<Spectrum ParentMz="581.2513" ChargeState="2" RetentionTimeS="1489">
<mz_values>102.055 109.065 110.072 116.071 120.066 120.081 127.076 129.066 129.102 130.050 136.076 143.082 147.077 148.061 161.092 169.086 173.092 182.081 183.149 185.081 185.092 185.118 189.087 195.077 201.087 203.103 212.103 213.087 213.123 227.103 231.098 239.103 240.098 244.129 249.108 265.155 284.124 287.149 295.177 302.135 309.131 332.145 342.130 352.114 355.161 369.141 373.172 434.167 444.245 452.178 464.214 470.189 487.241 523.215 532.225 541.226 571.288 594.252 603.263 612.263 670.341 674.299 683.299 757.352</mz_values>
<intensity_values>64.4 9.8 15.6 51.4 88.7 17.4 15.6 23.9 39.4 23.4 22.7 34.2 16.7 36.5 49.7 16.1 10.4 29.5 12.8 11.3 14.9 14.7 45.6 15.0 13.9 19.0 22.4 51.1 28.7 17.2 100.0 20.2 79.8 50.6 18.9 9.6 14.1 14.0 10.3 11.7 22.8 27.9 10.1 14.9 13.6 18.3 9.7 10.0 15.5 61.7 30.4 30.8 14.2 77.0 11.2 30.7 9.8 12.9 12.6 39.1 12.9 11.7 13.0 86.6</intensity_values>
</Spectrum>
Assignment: [-17.0265]-QQETAAAETET 99%
Molecular formula: C46H72N12O23; Precursor error: +4.1 ppm; Cleavages seen: 8 of 10; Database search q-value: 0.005; Taxon: Mus musculus; Observed mass: 1160.488 Da
Labelled peaks: 231.098 (y2-H2O), 120.066 (y1), 240.098 (b2), 523.215 (b5-H2O), 102.055 (y1-H2O), 452.178 (b4-H2O), 244.129 (internal-TAA), 612.263 (b6), 143.082 (internal-AA), 470.189 (b4), 541.226 (b5), 332.145 (y3-H2O), 212.103 (a2), 249.108 (y2), 369.141 (b3), 352.114 (b3-NH3), 284.124 (internal-ETA-H2O), 201.087 (internal-AE), 683.299 (b7), 594.252 (b6-H2O), 603.263 (y6-H2O), 674.299 (y7-H2O), 302.135 (internal-ETA), 532.225 (y5-H2O), 173.092 (internal-TA), 373.172 (internal-ETAA)

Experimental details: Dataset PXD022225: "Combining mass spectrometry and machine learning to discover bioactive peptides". The sample material stems from Mus musculus. Conditions of this sample: material: brain; strain: C57BL/KS; genotype: Lepr db/+; health: lean control; time: age 15 weeks. No enzymatic digestion preceded the measurement of these peptides. Fragmentation = HCD.